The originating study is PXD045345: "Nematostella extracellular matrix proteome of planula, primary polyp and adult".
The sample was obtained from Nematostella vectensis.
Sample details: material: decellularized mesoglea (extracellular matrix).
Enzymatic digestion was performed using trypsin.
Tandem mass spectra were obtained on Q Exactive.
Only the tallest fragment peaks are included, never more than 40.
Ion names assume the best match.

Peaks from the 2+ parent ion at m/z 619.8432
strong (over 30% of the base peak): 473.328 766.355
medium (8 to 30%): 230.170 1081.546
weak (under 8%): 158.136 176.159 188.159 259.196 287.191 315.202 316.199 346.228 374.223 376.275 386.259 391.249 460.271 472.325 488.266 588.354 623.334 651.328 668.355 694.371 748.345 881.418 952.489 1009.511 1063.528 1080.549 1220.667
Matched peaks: [(376.275, "y1 +K[+229.1629]"), (473.328, "y2 +P"), (588.354, "y3 +D"), (952.489, "y6 +SNY"), (287.191, "b1 +[+229.1629]-G"), (374.223, "b2 +S"), (488.266, "b3 +N"), (651.328, "b4 +Y"), (766.355, "b5 +D"), (748.345, "b5-H2O"), (259.196, "a1"), (346.228, "a2"), (460.271, "a3"), (623.334, "a4"), (230.170, "cleaved tag")]
Proposed sequence: [+229.1629]-GSNYDPK[+229.1629]
Reliability: very high
Mods: a TMT 6/10/11-plex tag on the N-terminus and a TMT 6/10/11-plex tag on K7
Precursor error: +0.8 ppm
Matched intensity: 81%
Bonds covered: 6 of 6
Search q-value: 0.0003